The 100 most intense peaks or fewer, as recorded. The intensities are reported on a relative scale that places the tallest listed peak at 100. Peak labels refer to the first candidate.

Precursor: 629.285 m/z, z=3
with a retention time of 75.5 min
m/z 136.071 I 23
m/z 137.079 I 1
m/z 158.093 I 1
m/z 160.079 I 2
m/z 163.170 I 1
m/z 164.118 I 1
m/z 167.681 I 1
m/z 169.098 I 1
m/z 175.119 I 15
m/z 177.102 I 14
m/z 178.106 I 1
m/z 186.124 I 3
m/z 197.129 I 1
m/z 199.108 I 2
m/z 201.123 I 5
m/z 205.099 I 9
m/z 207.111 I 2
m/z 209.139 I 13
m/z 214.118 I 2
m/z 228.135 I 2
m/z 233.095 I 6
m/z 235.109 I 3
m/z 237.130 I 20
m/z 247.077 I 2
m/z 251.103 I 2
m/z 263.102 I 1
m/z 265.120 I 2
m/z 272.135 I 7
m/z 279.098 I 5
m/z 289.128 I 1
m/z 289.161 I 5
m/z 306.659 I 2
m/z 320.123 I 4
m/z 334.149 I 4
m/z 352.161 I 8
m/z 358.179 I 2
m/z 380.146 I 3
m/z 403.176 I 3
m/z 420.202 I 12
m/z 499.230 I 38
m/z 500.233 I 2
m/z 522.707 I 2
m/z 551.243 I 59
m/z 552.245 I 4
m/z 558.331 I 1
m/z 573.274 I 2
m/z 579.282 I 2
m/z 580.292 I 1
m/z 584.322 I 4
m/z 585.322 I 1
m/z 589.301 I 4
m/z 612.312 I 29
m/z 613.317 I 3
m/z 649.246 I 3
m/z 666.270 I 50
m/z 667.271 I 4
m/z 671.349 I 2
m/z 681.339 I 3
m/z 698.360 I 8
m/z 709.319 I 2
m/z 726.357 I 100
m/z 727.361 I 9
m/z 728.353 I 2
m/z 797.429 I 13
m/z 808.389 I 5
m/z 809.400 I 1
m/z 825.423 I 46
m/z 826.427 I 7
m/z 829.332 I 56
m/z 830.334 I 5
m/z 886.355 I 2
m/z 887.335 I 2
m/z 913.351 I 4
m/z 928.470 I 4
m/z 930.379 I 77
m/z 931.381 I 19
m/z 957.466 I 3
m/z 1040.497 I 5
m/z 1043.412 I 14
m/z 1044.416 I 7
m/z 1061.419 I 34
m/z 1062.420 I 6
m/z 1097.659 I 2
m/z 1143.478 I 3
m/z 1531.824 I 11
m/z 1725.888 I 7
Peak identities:
  175.12 y1 +R
  289.16 y2 +N
  420.20 y3 +M
  551.24 y4 +M
  666.27 y5 +D
  829.33 y6 +Y
  930.38 y7 +T
  1061.42 y8 +M
  352.16 b3 +HVD
  499.23 b4 +F
  612.31 b5 +L
  306.66 b5²⁺
  726.36 b6 +N
  825.42 b7 +V
  158.09 y1-NH3
  272.14 y2-NH3
  403.18 y3-NH3
  649.25 y5-NH3
  913.35 y7-NH3
  1043.41 y8-H2O
  334.15 b3-H2O
  209.14 a2
  584.32 a5
  698.36 a6
  797.43 a7
  186.12 internal-NV-CO
  205.10 internal-MT-CO
  214.12 internal-NV
  228.14 internal-LN
  233.10 internal-MT
  235.11 internal-DF-CO
  251.10 internal-YD-CO
  263.10 internal-DF
  265.12 internal-TY
  279.10 internal-YD
  380.15 internal-TYD
  500.23 b4 13C
  552.25 y4 13C
  585.32 a5 13C
  613.32 b5 13C
  667.27 y5 13C
  727.36 b6 13C
  826.43 b7 13C
  830.33 y6 13C
  931.38 y7 13C
  1044.42 y8-H2O 13C
  1062.42 y8 13C
Hits: {"HVDFLNVMTYDMMNR": "confident"}
PTMs: none; Elemental formula: C81H124N22O24S3; Backbone bonds with an ion: 12 of 14; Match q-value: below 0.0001; Species: Sordaria macrospora

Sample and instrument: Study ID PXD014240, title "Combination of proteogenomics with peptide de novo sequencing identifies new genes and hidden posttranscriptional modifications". Taxon: Sordaria macrospora. Recorded for this sample: strain: R19027 (wild type); genotype: wild type; genome: PRJNA391581; material: mycelium; time: 7 days; medium: BMM liquid medium; method: trypsin digestion, pH 8. Digestion protease: trypsin.